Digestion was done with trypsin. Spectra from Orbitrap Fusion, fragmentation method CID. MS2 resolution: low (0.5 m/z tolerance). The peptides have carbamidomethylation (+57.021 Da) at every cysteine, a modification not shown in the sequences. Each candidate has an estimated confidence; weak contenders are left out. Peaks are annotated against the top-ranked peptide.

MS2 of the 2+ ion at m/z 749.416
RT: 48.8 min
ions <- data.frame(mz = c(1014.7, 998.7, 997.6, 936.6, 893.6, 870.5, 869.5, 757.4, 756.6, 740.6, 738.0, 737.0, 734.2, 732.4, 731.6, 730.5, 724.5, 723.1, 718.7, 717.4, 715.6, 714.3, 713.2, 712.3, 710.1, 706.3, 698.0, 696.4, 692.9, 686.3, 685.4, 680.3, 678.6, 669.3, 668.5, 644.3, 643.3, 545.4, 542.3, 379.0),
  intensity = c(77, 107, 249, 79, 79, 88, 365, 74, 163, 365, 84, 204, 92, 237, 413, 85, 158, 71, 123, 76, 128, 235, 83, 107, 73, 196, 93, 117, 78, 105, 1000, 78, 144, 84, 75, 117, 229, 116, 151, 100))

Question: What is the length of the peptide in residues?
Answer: 13 amino acid residues.

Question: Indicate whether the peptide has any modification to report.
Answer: No, nothing to report.

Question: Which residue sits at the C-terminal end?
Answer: Arginine (R).

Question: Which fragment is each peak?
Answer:
542.3: y4
643.3: y5 +T
869.5: y7 +LL
997.6: y8 +K
678.6: y11^2 +ETQ
740.6: prec-H2O^2
644.3: y5 13C
870.5: y7 13C
998.7: y8 13C

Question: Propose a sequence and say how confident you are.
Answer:
  AAETQKLLTYGFR | 0.99

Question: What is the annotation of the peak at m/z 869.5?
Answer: The signal at m/z 869.5 corresponds to y7, namely the last 7 residues (LLTYGFR), charge 1+.

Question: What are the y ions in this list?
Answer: y4, y5, y7, y8 and y11.

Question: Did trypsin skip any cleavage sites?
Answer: The enzyme failed to cut after K6, giving a count of 1.